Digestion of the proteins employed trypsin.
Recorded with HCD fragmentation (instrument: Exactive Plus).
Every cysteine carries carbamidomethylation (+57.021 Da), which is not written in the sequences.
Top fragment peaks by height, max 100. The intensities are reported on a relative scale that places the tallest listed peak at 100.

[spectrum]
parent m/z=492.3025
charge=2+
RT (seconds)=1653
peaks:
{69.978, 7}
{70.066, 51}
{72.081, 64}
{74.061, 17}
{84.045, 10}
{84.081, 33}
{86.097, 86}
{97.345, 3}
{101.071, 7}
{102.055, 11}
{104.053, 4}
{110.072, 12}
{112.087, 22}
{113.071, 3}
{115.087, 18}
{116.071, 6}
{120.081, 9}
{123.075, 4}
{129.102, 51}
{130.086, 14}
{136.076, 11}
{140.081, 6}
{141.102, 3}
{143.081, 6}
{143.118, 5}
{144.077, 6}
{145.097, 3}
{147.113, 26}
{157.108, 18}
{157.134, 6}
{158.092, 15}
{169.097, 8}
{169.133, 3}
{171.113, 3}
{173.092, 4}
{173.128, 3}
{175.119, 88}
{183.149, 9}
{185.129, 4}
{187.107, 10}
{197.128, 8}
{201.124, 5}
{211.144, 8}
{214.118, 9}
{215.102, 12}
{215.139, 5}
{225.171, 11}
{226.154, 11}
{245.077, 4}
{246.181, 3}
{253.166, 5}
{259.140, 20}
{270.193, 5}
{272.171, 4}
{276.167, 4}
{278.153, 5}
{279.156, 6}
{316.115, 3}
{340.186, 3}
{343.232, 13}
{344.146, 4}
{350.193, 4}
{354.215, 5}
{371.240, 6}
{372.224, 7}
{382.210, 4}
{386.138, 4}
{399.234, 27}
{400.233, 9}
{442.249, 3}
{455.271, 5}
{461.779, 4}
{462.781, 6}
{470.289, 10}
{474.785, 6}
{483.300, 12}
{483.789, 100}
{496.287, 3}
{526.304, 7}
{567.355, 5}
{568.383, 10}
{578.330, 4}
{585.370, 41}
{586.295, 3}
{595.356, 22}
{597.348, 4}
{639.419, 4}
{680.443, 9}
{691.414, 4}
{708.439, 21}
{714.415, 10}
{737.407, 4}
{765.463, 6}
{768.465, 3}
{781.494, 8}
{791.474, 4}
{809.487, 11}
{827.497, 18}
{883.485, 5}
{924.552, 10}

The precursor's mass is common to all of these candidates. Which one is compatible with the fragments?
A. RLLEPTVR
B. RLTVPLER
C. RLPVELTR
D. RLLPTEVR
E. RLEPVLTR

E; RLEPVLTR. Counting the matched b and y ions gives 5 for A, 8 for B, 8 for C, 5 for D and 11 for E.

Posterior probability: 99%
Labelled peaks:
- 70.07: Imm-P
- 72.08: Imm-V
- 74.06: Imm-T
- 84.05: Imm-E-H2O
- 86.10: Imm-L/I
- 102.06: Imm-E
- 112.09: Imm-R-NH3
- 157.11: y(1)-H2O+
- 158.09: y(1)-NH3+
- 169.13: int(PV-CO)
- 175.12: y(1)+
- 197.13: int(PV)
- 215.14: int(LT)
- 253.17: b(2)-NH3+
- 259.14: y(2)-NH3+
- 270.19: b(2)+
- 276.17: y(2)+
- 340.19: int(LEP)
- 371.24: a(3)+
- 372.22: y(3)-NH3+
- 382.21: b(3)-NH3+
- 399.23: b(3)+
- 483.30: p-H2O++
- 483.79: p-NH3++
- 496.29: b(4)+
- 567.36: y(5)-H2O+
- 578.33: b(5)-NH3+
- 585.37: y(5)+
- 595.36: b(5)+
- 680.44: a(6)+
- 691.41: b(6)-NH3+
- 708.44: b(6)+
- 714.42: y(6)+
- 781.49: a(7)+
- 791.47: b(7)-H2O+
- 809.49: b(7)+
- 827.50: y(7)+